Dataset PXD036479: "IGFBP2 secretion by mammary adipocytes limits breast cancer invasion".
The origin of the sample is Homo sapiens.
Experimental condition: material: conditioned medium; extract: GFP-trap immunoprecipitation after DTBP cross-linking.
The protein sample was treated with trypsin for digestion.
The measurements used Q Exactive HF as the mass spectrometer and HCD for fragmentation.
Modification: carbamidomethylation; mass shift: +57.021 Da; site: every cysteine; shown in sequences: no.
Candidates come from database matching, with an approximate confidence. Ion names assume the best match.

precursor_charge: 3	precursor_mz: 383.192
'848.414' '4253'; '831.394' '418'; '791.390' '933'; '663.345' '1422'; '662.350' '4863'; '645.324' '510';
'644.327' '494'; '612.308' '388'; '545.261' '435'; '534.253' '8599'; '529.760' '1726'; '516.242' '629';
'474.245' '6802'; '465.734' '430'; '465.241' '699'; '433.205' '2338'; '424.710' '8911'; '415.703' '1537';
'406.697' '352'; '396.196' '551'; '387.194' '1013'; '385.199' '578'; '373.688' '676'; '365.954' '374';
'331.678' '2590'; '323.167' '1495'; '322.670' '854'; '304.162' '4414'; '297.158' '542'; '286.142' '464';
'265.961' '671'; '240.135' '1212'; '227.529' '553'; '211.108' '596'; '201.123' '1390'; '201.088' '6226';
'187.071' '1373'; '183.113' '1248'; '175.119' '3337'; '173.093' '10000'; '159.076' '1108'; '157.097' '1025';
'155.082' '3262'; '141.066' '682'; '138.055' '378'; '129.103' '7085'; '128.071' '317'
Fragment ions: 129.103 int. VG-CO, 157.097 int. VG, 159.076 int. GE-CO, 173.093 a2, 175.119 y1, 187.071 int. GE, 201.088 b2, 286.142 int. EVG, 304.162 y2, 322.670 y5-H2O^2, 323.167 y5-NH3^2, 331.678 y5^2, 387.194 y6-H2O^2, 396.196 y6^2, 415.703 y7-H2O^2, 424.710 y7^2, 433.205 y3, 465.241 y8-H2O^2, 465.734 y8-NH3^2, 474.245 y8^2, 516.242 y4-H2O, 529.760 y9-H2O^2, 534.253 y4, 645.324 y5-NH3, 662.350 y5, 791.390 y6, 831.394 y7-NH3, 848.414 y7
Potential peptides:
- AEVGEKTEER | 99%
Modified residues: none; Molecular formula: C46H78N14O20; Monoisotopic mass: 1146.5517 Da; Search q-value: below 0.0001; Protein: Lamina-associated polypeptide 2, isoforms beta/gamma (TMPO, P42167); Residues: 329-338; Order not fixed by the main ion series: A1-E2